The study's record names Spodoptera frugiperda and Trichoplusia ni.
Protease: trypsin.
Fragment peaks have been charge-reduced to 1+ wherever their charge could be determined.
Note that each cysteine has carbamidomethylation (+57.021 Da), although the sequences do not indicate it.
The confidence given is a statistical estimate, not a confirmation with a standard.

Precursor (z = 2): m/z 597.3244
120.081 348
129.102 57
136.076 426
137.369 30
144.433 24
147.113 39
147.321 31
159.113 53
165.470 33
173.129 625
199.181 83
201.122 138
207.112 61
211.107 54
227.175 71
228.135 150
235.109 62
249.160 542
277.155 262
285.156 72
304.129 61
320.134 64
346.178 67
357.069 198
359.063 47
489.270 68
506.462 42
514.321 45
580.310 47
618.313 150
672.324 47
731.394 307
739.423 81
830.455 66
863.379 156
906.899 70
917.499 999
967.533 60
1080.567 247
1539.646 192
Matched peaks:
- y1 +K, 147.113
- y4 +NEV, 489.270
- y5 +E, 618.313
- y6 +I, 731.394
- y7 +V, 830.455
- y8 +S, 917.499
- y9 +Y, 1080.567
- b2 +IY, 277.155
- y1-H2O, 129.102
- b3-H2O, 346.178
- a2, 249.160
- immonium Y, 136.076
Likeliest peptide: IYSVIENEVK
Est. probability: 99%
Could also be: none
PTMs: none | Molecular formula: C54H88N12O18 | Monoisotopic mass: 1192.6340 Da | Precursor mass error: +0.2 ppm | Explained intensity: 52% | Order not fixed by the main ion series: N7-V9